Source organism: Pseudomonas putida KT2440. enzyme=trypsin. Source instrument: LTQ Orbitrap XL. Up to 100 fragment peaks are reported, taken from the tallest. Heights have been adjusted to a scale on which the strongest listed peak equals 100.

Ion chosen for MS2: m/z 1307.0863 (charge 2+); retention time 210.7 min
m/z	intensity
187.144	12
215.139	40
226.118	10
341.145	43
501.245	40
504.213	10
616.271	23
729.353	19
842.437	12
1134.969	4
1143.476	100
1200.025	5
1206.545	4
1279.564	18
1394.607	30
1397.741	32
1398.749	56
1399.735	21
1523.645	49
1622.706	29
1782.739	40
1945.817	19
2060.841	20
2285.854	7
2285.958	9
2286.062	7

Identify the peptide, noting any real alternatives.
1. TLLPQDYC[Carbamidomethyl]VEDC[Carbamidomethyl]NYLLDYYR (99%)

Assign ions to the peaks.
  501.245 y3+
  616.271 y4+
  729.353 y5+
  842.437 y6+
  1279.564 y9+
  1394.607 y10+
  1523.645 y11+
  1622.706 y12+
  1782.739 y13+
  1945.817 y14+
  2060.841 y15+
  2285.958 y17+
  1143.476 y17++
  1200.025 y18++
  215.139 b2+
  1134.969 y17-NH3++
  187.144 a2+
  226.118 int. PQ
  341.145 int. PQD

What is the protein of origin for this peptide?
Gamma-glutamylputrescine oxidase (puuB, Q88K44), residues 271 to 290.

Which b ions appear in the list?
b2.